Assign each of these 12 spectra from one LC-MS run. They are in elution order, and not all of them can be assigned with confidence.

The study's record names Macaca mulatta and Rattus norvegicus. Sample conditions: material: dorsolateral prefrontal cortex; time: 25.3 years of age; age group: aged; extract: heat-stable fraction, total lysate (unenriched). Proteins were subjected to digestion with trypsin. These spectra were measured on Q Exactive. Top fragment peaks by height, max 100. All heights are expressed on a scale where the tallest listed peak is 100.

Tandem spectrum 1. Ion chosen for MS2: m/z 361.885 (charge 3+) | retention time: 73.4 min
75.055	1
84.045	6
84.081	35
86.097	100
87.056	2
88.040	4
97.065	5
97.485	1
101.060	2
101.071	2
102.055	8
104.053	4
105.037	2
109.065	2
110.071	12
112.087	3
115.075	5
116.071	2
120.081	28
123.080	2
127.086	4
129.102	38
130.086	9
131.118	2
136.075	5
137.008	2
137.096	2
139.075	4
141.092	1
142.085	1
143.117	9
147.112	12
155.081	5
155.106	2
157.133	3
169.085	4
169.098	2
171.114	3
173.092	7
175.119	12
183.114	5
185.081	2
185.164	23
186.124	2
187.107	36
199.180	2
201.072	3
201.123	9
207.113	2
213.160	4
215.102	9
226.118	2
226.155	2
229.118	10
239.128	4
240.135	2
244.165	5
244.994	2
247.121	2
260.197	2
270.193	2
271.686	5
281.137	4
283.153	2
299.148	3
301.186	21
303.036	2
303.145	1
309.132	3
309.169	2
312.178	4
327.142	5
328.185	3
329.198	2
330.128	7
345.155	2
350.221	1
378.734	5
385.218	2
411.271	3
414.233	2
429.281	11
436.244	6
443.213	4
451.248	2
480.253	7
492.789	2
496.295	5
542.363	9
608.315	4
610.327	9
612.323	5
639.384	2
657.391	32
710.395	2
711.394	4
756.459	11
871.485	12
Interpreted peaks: [(147.112, "y1 +K"), (244.165, "y2 +P"), (301.186, "y3 +G"), (429.281, "y4 +K"), (542.363, "y5 +I"), (271.686, "y5(2+)"), (657.391, "y6 +D"), (329.198, "y6(2+)"), (756.459, "y7 +V"), (378.734, "y7(2+)"), (871.485, "y8 +D"), (436.244, "y8(2+)"), (492.789, "y9(2+) +L"), (213.160, "b2 +VL"), (328.185, "b3 +D"), (129.102, "y1-H2O"), (130.086, "y1-NH3"), (226.155, "y2-H2O"), (411.271, "y4-H2O"), (639.384, "y6-H2O"), (185.164, "a2"), (330.128, "internal DVD"), (414.233, "internal DIKG"), (443.213, "internal LDVD"), (84.081, "imm K-NH3"), (86.097, "imm L/I"), (88.040, "imm D")]
Proposed peptide: VLDVDIKGPK, 99%
Modifications: none; Explained intensity: 54%; Cleavages seen: 9 of 9; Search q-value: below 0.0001

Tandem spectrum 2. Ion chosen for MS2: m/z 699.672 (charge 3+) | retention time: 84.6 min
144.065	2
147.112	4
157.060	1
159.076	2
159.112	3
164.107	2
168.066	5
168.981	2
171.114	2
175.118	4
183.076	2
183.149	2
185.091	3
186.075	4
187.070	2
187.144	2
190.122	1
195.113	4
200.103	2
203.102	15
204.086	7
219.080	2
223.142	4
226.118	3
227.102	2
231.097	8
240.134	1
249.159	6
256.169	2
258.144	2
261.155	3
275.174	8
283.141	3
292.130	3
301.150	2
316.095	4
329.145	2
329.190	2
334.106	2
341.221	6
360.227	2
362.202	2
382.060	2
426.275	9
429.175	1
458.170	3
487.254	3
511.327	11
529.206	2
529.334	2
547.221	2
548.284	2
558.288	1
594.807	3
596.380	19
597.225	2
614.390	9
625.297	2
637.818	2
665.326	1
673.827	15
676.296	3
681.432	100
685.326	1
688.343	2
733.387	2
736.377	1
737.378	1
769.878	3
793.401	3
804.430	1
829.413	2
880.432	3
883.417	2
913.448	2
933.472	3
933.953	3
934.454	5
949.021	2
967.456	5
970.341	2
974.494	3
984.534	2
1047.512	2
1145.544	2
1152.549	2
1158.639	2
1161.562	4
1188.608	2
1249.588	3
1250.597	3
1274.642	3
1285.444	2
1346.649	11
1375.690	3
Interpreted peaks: [(147.112, "y1 +K"), (261.155, "y2 +N"), (362.202, "y3 +T"), (548.284, "y4 +W"), (804.430, "y6 +KQ"), (933.472, "y7 +E"), (1047.512, "y8 +N"), (1161.562, "y9 +N"), (1274.642, "y10 +L"), (637.818, "y10(2+)"), (1375.690, "y11 +T"), (688.343, "y11(2+)"), (769.878, "y12(2+) +Y"), (933.953, "y16(2+)"), (231.097, "b2 +TE"), (203.102, "a2"), (934.454, "y16(2+) M+1")]
Proposed peptide: TEGDGVYTLNNEKQWTNK, 90%
Modifications: none; Explained intensity: 15%; Cleavages seen: 12 of 17; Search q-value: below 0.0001

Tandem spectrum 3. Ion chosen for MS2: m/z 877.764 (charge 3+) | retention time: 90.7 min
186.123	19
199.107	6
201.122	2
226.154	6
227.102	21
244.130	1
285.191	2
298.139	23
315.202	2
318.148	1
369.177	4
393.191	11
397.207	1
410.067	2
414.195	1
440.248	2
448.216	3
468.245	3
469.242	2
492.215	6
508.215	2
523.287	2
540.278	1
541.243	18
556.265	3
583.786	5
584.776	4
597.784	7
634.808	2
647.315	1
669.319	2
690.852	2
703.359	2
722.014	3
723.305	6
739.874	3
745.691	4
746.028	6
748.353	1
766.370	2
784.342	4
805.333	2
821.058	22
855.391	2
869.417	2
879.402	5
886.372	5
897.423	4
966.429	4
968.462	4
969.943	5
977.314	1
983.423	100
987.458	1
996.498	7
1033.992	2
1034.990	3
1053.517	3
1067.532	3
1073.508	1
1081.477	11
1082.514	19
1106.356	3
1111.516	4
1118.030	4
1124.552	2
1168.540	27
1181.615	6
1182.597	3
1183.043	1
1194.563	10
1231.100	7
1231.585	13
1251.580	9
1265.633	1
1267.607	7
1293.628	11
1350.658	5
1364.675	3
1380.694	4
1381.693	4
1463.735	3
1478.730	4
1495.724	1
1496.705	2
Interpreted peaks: [(393.191, "y3 +MSR"), (508.215, "y4 +D"), (723.305, "y6 +SQ"), (886.372, "y7 +Y"), (983.423, "y8 +P"), (492.215, "y8(2+)"), (1111.516, "y9 +K"), (556.265, "y9(2+)"), (1168.540, "y10 +G"), (584.776, "y10(2+)"), (1267.607, "y11 +V"), (1380.694, "y12 +L"), (690.852, "y12(2+)"), (1495.724, "y13 +D"), (748.353, "y13(2+)"), (969.943, "y18(2+)"), (1033.992, "y19(2+) +K"), (1082.514, "y20(2+) +P"), (1118.030, "y21(2+) +A"), (821.058, "y23(3+) +PE"), (397.207, "b4"), (468.245, "b5 +A"), (1251.580, "b13"), (1364.675, "b14 +L"), (1463.735, "b15 +V"), (1073.508, "y20-H2O(2+)"), (1053.517, "b21-H2O(2+)"), (440.248, "a5"), (186.123, "internal KG"), (199.107, "internal PE-CO"), (226.154, "internal PK"), (227.102, "internal PE"), (285.191, "internal VGK"), (298.139, "internal PEA"), (469.242, "internal PKGGE"), (523.287, "internal PEAPK"), (540.278, "internal PKGGEA"), (1381.693, "y12 M+1")]
Proposed peptide: AVPEAPKGGEAEDLVGKPYSQDMSR, 99%
Modifications: none; Explained intensity: 64%; Cleavages seen: 15 of 24; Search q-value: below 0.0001

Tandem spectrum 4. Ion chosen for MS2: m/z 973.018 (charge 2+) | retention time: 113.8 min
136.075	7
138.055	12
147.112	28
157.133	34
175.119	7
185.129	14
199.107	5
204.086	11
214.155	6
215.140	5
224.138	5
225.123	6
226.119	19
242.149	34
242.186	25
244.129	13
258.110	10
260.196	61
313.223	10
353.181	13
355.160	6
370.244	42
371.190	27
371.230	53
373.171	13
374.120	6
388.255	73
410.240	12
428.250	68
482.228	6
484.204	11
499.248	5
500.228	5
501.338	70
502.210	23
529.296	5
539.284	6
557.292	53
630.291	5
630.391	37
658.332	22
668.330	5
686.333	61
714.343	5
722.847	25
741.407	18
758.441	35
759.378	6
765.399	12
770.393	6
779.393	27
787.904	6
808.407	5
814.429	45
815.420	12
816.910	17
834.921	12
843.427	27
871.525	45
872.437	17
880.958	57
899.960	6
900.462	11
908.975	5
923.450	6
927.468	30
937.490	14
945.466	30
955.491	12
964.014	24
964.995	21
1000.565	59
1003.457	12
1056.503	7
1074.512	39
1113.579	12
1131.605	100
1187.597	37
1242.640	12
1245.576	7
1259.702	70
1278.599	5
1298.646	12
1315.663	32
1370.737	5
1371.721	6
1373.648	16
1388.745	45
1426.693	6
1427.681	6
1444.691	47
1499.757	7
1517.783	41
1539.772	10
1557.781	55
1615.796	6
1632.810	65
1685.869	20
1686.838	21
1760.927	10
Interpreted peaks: [(147.112, "y1 +K"), (260.196, "y2 +L"), (388.255, "y3 +Q"), (501.338, "y4 +I"), (758.441, "y6 +QE"), (871.525, "y7 +L"), (1000.565, "y8 +E"), (1131.605, "y9 +M"), (1259.702, "y10 +K"), (1388.745, "y11 +E"), (1517.783, "y12 +E"), (1632.810, "y13 +D"), (816.910, "y13(2+)"), (880.958, "y14(2+) +K"), (937.490, "y15(2+) +L"), (185.129, "b2 +AL"), (313.223, "b3 +K"), (428.250, "b4 +D"), (557.292, "b5 +E"), (686.333, "b6 +E"), (814.429, "b7 +K"), (945.466, "b8 +M"), (1074.512, "b9 +E"), (1187.597, "b10 +L"), (1315.663, "b11 +Q"), (658.332, "b11(2+)"), (1444.691, "b12 +E"), (722.847, "b12(2+)"), (1557.781, "b13 +I"), (779.393, "b13(2+)"), (843.427, "b14(2+) +Q"), (899.960, "b15(2+) +L"), (242.186, "y2-H2O"), (370.244, "y3-H2O"), (371.230, "y3-NH3"), (741.407, "y6-NH3"), (1370.737, "y11-H2O"), (1371.721, "y11-NH3"), (1615.796, "y13-NH3"), (872.437, "y14-NH3(2+)"), (410.240, "b4-H2O"), (539.284, "b5-H2O"), (668.330, "b6-H2O"), (927.468, "b8-H2O"), (1056.503, "b9-H2O"), (1426.693, "b12-H2O"), (1427.681, "b12-NH3"), (714.343, "b12-NH3(2+)"), (1539.772, "b13-H2O"), (770.393, "b13-H2O(2+)"), (157.133, "a2"), (529.296, "a5"), (964.014, "precursor-H2O(2+)"), (214.155, "internal LQ-CO"), (242.149, "internal LQ"), (244.129, "internal KD"), (258.110, "internal QE"), (353.181, "internal ELQ-H2O"), (355.160, "internal KDE-H2O"), (371.190, "internal ELQ"), (373.171, "internal KDE"), (374.120, "internal DEE"), (499.248, "internal QEIQ"), (502.210, "internal KDEE"), (900.462, "b15(2+) M+1")]
Proposed peptide: ALKDEEKMELQEIQLK, 99%
Modifications: none; Explained intensity: 83%; Cleavages seen: 15 of 15; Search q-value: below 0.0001

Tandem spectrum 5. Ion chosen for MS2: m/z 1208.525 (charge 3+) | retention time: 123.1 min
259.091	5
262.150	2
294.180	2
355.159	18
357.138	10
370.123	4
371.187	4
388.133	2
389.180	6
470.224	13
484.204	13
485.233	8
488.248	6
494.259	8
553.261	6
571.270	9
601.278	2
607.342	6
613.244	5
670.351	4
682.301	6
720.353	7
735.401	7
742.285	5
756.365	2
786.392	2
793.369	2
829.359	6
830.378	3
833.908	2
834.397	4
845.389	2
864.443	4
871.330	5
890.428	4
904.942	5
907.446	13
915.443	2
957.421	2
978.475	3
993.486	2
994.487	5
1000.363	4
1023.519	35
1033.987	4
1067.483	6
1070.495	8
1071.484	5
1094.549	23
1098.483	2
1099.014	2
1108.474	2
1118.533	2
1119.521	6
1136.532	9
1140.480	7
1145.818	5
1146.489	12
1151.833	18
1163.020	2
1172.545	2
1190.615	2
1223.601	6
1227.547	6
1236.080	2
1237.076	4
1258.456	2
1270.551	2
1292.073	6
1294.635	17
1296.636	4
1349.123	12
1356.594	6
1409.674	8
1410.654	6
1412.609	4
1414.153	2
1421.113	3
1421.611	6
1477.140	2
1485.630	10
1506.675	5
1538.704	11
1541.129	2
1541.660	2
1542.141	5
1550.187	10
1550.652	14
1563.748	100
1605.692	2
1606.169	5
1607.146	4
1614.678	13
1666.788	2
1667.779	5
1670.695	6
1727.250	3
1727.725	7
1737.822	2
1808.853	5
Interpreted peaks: [(485.233, "y4"), (756.365, "y6 +RD"), (1023.519, "y9 +PGI"), (1094.549, "y10 +A"), (1223.601, "y11 +E"), (1294.635, "y12 +A"), (1409.674, "y13 +D"), (1538.704, "y14 +E"), (1666.788, "y15 +K"), (833.908, "y15(2+)"), (1737.822, "y16 +A"), (1808.853, "y17 +A"), (904.942, "y17(2+)"), (1033.987, "y19(2+) +EE"), (1163.020, "y21(2+) +EE"), (1227.547, "y22(2+) +E"), (1292.073, "y23(2+) +E"), (1356.594, "y24(2+) +E"), (1421.113, "y25(2+) +E"), (1485.630, "y26(2+) +E"), (1614.678, "y28(2+) +EE"), (1727.250, "y30(2+) +PQ"), (1412.609, "y25-NH3(2+)"), (1477.140, "y26-NH3(2+)"), (1541.129, "y27-H2O(2+)"), (1541.660, "y27-NH3(2+)"), (1605.692, "y28-H2O(2+)"), (1606.169, "y28-NH3(2+)"), (355.159, "internal PQE"), (370.123, "internal EEE-H2O"), (388.133, "internal EEE"), (484.204, "internal PQEE"), (613.244, "internal PQEEE"), (742.285, "internal PQEEEE"), (1421.611, "y25(2+) M+1"), (1667.779, "y15 M+1")]
Proposed peptide: GLPQEEEEEEEEEEEAAKEDAEAPGIRDHESL, 99%
Modifications: none; Explained intensity: 37%; Cleavages seen: 20 of 31; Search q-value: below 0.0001

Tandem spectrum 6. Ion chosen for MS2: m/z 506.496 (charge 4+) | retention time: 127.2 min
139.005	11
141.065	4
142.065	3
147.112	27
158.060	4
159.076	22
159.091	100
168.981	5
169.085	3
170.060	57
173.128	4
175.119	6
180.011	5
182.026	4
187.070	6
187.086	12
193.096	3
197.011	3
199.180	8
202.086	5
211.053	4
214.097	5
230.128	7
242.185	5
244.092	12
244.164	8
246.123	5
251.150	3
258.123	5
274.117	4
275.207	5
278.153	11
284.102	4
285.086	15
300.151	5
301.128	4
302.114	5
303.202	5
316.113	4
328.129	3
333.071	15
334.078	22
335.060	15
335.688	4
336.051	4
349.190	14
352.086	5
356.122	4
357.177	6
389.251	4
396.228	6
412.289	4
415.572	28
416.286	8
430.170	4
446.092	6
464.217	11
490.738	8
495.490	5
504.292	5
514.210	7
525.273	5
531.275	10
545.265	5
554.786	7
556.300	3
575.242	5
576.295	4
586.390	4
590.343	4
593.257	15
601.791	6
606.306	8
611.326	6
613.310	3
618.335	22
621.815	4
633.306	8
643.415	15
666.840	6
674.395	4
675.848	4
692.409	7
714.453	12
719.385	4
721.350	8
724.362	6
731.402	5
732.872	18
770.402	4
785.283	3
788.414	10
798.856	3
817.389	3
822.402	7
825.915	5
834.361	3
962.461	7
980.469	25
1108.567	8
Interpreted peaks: [(147.112, "y1 +K"), (278.153, "y2 +M"), (349.190, "y3 +A"), (464.217, "y4 +D"), (593.257, "y5 +E"), (721.350, "y6 +K"), (822.402, "y7 +T"), (980.469, "y9 +GT"), (490.738, "y9(2+)"), (1108.567, "y10 +K"), (554.786, "y10(2+)"), (611.326, "y11(2+) +L"), (675.848, "y12(2+) +E"), (732.872, "y13(2+) +N"), (825.915, "y14(2+) +W"), (302.114, "b2 +WD"), (575.242, "y5-H2O"), (962.461, "y9-H2O"), (666.840, "y12-H2O(2+)"), (724.362, "y13-NH3(2+)"), (817.389, "y14-NH3(2+)"), (284.102, "b2-H2O"), (785.283, "b6-NH3"), (274.117, "a2"), (316.113, "internal EDA"), (357.177, "internal NEL"), (430.170, "internal WNE"), (159.091, "imm W")]
Proposed peptide: WDAWNELKGTTKEDAMK, 99%
Modifications: none; Explained intensity: 38%; Cleavages seen: 14 of 16; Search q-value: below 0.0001

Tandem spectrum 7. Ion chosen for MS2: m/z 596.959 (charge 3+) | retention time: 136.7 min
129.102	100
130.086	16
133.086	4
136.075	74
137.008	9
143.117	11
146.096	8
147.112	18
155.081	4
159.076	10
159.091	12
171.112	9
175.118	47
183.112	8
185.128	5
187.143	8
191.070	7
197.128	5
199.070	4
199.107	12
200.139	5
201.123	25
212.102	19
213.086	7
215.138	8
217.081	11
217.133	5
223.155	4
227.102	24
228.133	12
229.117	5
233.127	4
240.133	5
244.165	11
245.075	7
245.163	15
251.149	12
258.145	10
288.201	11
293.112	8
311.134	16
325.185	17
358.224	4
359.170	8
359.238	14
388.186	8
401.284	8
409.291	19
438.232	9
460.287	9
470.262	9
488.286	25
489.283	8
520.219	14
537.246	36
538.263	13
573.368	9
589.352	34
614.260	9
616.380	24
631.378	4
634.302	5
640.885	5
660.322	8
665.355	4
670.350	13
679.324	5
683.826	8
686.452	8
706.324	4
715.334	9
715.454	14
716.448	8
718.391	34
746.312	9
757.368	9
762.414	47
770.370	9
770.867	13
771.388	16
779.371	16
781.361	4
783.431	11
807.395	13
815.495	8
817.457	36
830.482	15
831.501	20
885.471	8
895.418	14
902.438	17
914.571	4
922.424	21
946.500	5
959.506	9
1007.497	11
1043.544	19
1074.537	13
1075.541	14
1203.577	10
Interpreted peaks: [(175.118, "y1 +R"), (288.201, "y2 +I"), (401.284, "y3 +L"), (589.352, "y5 +GM"), (718.391, "y6 +E"), (817.457, "y7 +V"), (946.500, "y8 +E"), (1043.544, "y9 +P"), (217.081, "b2 +ES"), (746.312, "b7"), (199.070, "b2-H2O"), (614.260, "b6-H2O")]
Proposed peptide: ESGMNLNPEVEGMLIR, 99%
Modifications: none; Explained intensity: 17%; Cleavages seen: 9 of 15; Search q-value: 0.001

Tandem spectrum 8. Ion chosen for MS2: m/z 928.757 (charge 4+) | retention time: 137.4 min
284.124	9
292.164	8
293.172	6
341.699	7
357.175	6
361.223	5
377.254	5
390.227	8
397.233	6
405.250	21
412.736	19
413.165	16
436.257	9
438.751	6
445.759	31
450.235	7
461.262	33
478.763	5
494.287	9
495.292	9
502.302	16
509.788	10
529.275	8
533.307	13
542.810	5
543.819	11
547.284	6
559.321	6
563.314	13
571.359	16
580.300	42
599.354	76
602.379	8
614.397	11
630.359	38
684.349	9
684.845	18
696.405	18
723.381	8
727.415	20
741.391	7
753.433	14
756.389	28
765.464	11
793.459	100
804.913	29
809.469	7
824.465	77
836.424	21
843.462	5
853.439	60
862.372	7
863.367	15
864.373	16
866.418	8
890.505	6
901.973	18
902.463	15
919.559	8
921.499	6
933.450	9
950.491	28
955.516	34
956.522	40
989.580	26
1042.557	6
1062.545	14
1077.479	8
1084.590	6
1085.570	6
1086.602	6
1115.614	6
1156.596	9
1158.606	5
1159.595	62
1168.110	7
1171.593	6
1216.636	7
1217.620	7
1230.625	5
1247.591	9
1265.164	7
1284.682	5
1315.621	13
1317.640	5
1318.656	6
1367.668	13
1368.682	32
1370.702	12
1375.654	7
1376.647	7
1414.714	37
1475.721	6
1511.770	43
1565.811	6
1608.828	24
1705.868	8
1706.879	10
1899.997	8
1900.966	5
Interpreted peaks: [(563.314, "y5"), (866.418, "y8 +STD"), (1062.545, "y10 +PV"), (1159.595, "y11 +P"), (580.300, "y11(2+)"), (1230.625, "y12 +A"), (1414.714, "y14 +PS"), (1511.770, "y15 +P"), (756.389, "y15(2+)"), (1608.828, "y16 +P"), (804.913, "y16(2+)"), (1705.868, "y17 +P"), (853.439, "y17(2+)"), (901.973, "y18(2+) +P"), (1899.997, "y19 +P"), (950.491, "y19(2+)"), (1168.110, "y24(2+)"), (1216.636, "y25(2+) +P"), (1265.164, "y26(2+) +P"), (989.580, "b10"), (292.164, "internal PPP"), (405.250, "internal PPPL"), (436.257, "internal PPLGA"), (450.235, "internal PPPSA"), (502.302, "internal PPPPL"), (533.307, "internal PPPLGA"), (547.284, "internal PPPPSA"), (559.321, "internal PPPPLG"), (599.354, "internal PPPPPL"), (1706.879, "y17 M+1")]
Proposed peptide: PVPPPPPPPLPPPPPPLGAPPPPPPSAPPVSTDTSSLR, 90%
Modifications: none; Explained intensity: 40%; Cleavages seen: 15 of 37; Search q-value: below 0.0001

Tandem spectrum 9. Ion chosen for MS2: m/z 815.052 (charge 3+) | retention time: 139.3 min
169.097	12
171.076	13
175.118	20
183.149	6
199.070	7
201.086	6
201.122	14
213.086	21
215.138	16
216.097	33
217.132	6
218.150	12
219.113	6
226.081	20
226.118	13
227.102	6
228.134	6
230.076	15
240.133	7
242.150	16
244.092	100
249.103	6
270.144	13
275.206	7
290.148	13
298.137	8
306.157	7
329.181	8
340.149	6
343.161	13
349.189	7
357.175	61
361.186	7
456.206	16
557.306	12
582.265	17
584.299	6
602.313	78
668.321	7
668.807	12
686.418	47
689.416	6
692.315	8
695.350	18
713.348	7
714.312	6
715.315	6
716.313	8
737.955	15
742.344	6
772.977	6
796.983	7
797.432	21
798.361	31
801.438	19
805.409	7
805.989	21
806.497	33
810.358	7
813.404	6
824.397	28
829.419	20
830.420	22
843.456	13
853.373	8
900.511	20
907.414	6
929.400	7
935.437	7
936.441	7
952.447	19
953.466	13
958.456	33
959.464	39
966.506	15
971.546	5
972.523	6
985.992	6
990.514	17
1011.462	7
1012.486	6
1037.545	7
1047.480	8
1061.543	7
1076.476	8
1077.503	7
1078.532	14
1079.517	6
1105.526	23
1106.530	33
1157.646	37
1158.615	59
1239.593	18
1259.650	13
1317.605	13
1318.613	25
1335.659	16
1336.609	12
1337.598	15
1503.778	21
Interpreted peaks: [(275.206, "y2 +KK"), (602.313, "y5 +PDD"), (843.456, "y7 +LQ"), (990.514, "y8 +F"), (1061.543, "y9 +A"), (1158.615, "y10 +P"), (1259.650, "y11 +T"), (1503.778, "y13 +PF"), (244.092, "b2 +NE"), (357.175, "b3 +I"), (584.299, "y5-H2O"), (713.348, "y6-NH3"), (972.523, "y8-H2O"), (695.350, "y12-NH3(2+)"), (226.081, "b2-H2O"), (340.149, "b3-NH3"), (216.097, "a2"), (329.181, "a3"), (270.144, "internal TPA"), (456.206, "internal PDDK"), (557.306, "internal PAFLQ")]
Proposed peptide: NEIVTDTS[Phospho]PFTPAFLQPDDKK, 80%; alternatively NEIVT[Phospho]DTSPFTPAFLQPDDKK, 10%; alternatively NEIVTDT[Phospho]SPFTPAFLQPDDKK, 5%

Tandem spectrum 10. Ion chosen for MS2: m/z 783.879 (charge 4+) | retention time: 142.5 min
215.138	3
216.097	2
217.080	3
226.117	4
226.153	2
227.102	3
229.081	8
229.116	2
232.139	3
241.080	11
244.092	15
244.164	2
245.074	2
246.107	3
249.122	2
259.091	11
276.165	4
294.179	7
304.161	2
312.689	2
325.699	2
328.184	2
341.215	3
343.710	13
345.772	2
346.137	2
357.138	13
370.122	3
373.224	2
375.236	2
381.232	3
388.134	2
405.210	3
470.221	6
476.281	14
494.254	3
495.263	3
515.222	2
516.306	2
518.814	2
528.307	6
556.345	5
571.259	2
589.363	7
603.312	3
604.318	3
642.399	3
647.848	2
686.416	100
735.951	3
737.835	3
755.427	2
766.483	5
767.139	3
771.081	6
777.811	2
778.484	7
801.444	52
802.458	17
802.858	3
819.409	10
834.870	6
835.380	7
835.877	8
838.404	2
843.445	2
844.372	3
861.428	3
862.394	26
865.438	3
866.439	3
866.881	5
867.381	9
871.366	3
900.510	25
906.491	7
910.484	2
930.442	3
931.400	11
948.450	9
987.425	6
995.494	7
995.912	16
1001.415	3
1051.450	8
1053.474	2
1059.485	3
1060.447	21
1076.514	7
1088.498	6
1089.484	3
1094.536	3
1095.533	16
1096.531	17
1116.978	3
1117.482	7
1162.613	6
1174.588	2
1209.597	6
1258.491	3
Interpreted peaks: [(375.236, "y3 +TVR"), (476.281, "y4 +T"), (589.363, "y5 +L"), (686.416, "y6 +P"), (343.710, "y6(2+)"), (801.444, "y7 +D"), (900.510, "y8 +V"), (373.224, "b3 +KML"), (603.312, "b5 +TE"), (862.394, "b8 +SGD"), (1088.498, "b10 +PE"), (737.835, "b13(2+) +KEE"), (866.881, "b15(2+) +EE"), (931.400, "b16(2+) +E"), (995.912, "b17(2+) +E"), (1060.447, "b18(2+) +E"), (1116.978, "b19(2+) +L"), (844.372, "b8-H2O"), (1051.450, "b18-H2O(2+)"), (215.138, "internal LT"), (217.080, "internal ES"), (227.102, "internal PE"), (241.080, "internal EE-H2O"), (259.091, "internal EE"), (328.184, "internal LVD"), (357.138, "internal SGDP"), (370.122, "internal EEE-H2O"), (388.134, "internal EEE"), (470.221, "internal DPEK"), (867.381, "b15(2+) M+1")]
Proposed peptide: KMLTESGDPEKEEEEEEELVDPLTTVR, 90%
Modifications: none; Explained intensity: 55%; Cleavages seen: 15 of 26; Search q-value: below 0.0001

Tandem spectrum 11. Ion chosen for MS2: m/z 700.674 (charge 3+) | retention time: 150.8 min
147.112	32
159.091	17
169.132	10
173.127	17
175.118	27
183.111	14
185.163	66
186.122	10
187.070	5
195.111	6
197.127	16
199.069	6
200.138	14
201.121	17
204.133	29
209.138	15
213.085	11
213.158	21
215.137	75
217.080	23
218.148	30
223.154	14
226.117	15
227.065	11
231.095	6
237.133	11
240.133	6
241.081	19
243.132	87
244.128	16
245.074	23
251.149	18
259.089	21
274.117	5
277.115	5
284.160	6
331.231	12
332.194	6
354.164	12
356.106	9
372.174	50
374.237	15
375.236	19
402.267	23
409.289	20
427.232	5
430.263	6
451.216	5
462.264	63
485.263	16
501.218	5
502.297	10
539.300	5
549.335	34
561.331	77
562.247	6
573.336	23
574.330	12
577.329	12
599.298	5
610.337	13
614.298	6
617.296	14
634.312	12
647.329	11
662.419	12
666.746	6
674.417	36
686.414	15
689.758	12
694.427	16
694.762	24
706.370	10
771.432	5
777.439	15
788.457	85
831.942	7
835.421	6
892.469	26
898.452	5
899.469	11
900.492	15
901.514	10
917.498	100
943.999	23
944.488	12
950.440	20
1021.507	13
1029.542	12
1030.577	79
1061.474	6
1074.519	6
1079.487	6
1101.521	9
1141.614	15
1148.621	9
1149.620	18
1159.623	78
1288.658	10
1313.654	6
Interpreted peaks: [(147.112, "y1 +K"), (218.148, "y2 +A"), (331.231, "y3 +I"), (402.267, "y4 +A"), (549.335, "y5 +F"), (662.419, "y6 +L"), (777.439, "y7 +D"), (892.469, "y8 +D"), (1021.507, "y9 +E"), (430.263, "b4"), (577.329, "b5 +F"), (706.370, "b6 +E"), (835.421, "b7 +E"), (950.440, "b8 +D"), (1079.487, "b9 +E"), (200.138, "y2-H2O"), (201.121, "y2-NH3"), (1061.474, "b9-H2O")]
Proposed peptide: KTSLFEEDEEDDLFAIAK, 90%
Modifications: none; Explained intensity: 15%; Cleavages seen: 14 of 17; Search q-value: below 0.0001
Likely also present: LEELENLVSSLR, charge 2, m/z 701.38; its peaks: y1 175.118, b2 243.132, b3 372.174, y4 462.264, y5 561.331, b5 614.298, y6 674.417, y7 788.457, y8 917.498, y9 1030.577, y10 1159.623, y11 1288.658

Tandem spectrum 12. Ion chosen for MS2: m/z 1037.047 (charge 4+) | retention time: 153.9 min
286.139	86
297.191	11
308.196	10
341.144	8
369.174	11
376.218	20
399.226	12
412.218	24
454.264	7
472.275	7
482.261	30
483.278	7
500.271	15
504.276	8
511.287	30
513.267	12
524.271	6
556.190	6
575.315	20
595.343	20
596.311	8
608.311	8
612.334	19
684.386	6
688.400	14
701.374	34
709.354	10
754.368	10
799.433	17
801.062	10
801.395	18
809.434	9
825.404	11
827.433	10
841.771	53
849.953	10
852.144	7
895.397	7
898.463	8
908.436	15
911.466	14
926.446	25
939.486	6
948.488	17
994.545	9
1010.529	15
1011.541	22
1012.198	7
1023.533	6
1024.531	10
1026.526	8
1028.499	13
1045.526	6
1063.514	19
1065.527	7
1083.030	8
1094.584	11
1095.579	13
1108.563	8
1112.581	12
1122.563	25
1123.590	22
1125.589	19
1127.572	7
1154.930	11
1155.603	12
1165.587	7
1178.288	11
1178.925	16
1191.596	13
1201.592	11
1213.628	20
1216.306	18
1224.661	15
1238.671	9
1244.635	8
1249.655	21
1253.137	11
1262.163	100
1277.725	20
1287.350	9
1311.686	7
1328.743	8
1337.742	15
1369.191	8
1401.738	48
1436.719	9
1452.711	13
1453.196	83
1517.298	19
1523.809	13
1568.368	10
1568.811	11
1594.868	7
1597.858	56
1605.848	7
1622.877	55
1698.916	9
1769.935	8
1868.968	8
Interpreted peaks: [(376.218, "y3 +TQK"), (504.276, "y4 +Q"), (575.315, "y5 +A"), (688.400, "y6 +I"), (948.488, "y8 +ME"), (1063.514, "y9 +D"), (1191.596, "y10 +K"), (596.311, "y10(2+)"), (1401.738, "y12 +PI"), (701.374, "y12(2+)"), (1597.858, "y14 +PV"), (799.433, "y14(2+)"), (1698.916, "y15 +T"), (849.953, "y15(2+)"), (1769.935, "y16 +A"), (1108.563, "y20(2+)"), (1213.628, "y22(2+) +PL"), (809.434, "y22(3+)"), (1262.163, "y23(2+) +P"), (841.771, "y23(3+)"), (1311.686, "y24(2+) +V"), (1369.191, "y25(2+) +D"), (1517.298, "y28(2+) +PAK"), (1178.288, "y33(3+)"), (1249.655, "y35(3+) +TL"), (1287.350, "y36(3+) +L"), (286.139, "b3 +DGI"), (399.226, "b4 +L"), (500.271, "b5 +T"), (684.386, "b7 +LA"), (1011.541, "b10 +NNV"), (1112.581, "b11 +T"), (1523.809, "b15"), (1622.877, "b16 +V"), (1253.137, "y23-H2O(2+)"), (482.261, "b5-H2O"), (595.343, "b6-H2O"), (1094.584, "b11-H2O"), (1095.579, "b11-NH3"), (1605.848, "b16-NH3"), (472.275, "a5"), (297.191, "internal PAK"), (308.196, "internal PPL"), (412.218, "internal NVTP"), (454.264, "internal PIKD"), (511.287, "internal PAKDV"), (524.271, "internal PPLSE")]
Proposed peptide: DGILTLANNVTPAKDVPPLSETEATPVPIKDMEIAQTQK, 99%
Modifications: none; Explained intensity: 59%; Cleavages seen: 23 of 38; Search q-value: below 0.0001